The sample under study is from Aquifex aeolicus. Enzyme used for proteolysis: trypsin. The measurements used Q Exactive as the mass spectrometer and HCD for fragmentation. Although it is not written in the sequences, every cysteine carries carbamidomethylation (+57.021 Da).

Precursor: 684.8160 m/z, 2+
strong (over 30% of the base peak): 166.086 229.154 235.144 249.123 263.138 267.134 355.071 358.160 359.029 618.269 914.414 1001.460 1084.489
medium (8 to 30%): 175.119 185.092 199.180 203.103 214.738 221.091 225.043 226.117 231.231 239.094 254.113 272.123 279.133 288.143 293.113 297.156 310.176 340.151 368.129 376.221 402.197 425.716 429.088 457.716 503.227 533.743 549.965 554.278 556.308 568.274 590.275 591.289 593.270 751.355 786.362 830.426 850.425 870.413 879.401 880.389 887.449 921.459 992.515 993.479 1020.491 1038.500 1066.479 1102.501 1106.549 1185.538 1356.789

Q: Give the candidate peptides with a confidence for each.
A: YGM[Oxidation]IHPAQSTTF, 99%

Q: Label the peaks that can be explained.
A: y1 = 166.09; int TT-H2O = 185.09; int TT = 203.10; b2 = 221.09; y2-H2O = 249.12; y2 = 267.13; int PAQ = 297.16; b6++ = 358.16; b3 = 368.13; b8++ = 457.72; a5 = 590.28; b11-H2O++ = 593.27; b5 = 618.27; y7 = 751.36; b7 = 786.36; b8-CH4SO = 850.43; y8-H2O = 870.41; b8 = 914.41; b9 = 1001.46; b10-CH4SO = 1038.50; b10-H2O = 1084.49; b10 = 1102.50; b11-H2O = 1185.54

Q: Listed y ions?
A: y1, y2 and y7.

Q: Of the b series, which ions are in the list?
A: b2, b3, b5, b6, b7, b8, b9 and b10.

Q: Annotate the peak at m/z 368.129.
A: The ion b3 gives the peak at m/z 368.129; it corresponds to the first 3 residues (YGM), charge 1+.